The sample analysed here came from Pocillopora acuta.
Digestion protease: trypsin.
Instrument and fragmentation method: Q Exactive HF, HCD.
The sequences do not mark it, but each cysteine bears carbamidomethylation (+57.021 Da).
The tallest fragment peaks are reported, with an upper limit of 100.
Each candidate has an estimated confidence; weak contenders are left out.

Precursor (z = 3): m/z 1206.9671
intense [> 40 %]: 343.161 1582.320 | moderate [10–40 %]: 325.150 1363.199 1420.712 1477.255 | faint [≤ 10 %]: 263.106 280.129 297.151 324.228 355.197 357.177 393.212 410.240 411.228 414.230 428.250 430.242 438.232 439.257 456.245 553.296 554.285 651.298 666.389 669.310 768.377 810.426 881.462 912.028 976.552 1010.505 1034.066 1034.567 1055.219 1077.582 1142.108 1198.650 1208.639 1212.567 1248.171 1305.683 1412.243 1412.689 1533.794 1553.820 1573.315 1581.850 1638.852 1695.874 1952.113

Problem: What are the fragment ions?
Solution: 430.24 is y4; 414.23 is y8^2; 912.03 is y17^2; 1952.11 is y18; 976.55 is y18^2; 1034.07 is y19^2; 1077.58 is y20^2; 1142.11 is y21^2; 1198.65 is y22^2; 1248.17 is y23^2; 1305.68 is y24^2; 1363.20 is y25^2; 1420.71 is y26^2; 1477.26 is y27^2; 1533.79 is y28^2; 1582.32 is y29^2; 1638.85 is y30^2; 1695.87 is y31^2; 343.16 is b3; 456.25 is b4; 553.30 is b5; 666.39 is b6; 810.43 is y8-NH3; 1573.32 is y29-H2O^2; 325.15 is b3-H2O; 438.23 is b4-H2O; 428.25 is a4; 324.23 is int IPI; 355.20 is int LGPS; 439.26 is int PILD; 554.29 is int PILDD; 669.31 is int PILDDD; 1034.57 is y19^2 M+1

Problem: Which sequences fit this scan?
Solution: EVNIPILDDDVIESDESIQLSLQLLGPSRPSAR, probability 99%

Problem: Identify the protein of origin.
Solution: Calx-beta domain-containing protein (pdam_00015659, A0A3M6V0J2, Pocillopora damicornis), residues 124 to 156.

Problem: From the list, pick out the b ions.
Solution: b3, b4, b5 and b6.